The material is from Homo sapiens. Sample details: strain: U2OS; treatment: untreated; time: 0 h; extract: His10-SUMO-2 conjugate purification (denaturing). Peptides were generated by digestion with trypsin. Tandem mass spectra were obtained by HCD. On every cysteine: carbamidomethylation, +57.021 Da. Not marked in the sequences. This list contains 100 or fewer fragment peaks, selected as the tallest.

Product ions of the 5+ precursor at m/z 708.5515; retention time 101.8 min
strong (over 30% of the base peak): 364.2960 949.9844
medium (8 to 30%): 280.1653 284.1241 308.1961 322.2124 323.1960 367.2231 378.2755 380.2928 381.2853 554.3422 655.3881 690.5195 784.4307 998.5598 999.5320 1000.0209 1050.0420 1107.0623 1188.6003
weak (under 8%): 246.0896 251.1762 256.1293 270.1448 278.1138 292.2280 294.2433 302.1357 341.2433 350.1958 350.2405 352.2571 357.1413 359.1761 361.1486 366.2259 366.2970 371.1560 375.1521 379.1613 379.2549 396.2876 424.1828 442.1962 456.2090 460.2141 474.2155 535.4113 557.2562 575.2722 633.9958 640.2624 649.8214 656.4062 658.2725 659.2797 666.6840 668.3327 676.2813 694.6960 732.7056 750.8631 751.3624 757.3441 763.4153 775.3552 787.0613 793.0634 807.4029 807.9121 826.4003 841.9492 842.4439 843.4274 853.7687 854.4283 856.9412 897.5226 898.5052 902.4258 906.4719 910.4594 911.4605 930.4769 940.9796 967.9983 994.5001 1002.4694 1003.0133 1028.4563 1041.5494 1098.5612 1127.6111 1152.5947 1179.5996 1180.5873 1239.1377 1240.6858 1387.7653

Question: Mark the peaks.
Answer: 554.3422 (y5+), 655.3881 (y6+), 784.4307 (y7+), 897.5226 (y8+), 998.5598 (y9+), 1127.6111 (y10+), 1240.6858 (y11+), 1387.7653 (y12+), 841.9492 (y15++), 906.4719 (y16++), 949.9844 (y17++), 999.5320 (y18++), 666.6840 (y18+++), 1050.0420 (y19++), 1107.0623 (y20++), 1188.6003 (y21++), 302.1357 (b3+), 676.2813 (b7+), 775.3552 (b8+), 940.9796 (y17-H2O++), 1041.5494 (y19-NH3++), 1098.5612 (y20-NH3++), 1179.5996 (y21-H2O++), 284.1241 (b3-H2O+), 371.1560 (b4-H2O+), 442.1962 (b5-H2O+), 658.2725 (b7-H2O+), 757.3441 (b8-H2O+), 375.1521 (internal SASE), 379.1613 (internal YNT), 842.4439 (y15++ 13C)

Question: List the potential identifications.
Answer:
1) DSVSASEVTSTVYNTVSEGTHFLETIETPRPGK	confident, 99%

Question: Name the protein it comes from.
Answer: Zinc transporter ZIP6 (SLC39A6, Q13433), residues 180 to 212.

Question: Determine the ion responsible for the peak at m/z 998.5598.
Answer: What appears at m/z 998.5598 is y9+, namely the last 9 residues (TIETPRPGK), charge 1+.

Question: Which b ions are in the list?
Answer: b3, b7 and b8.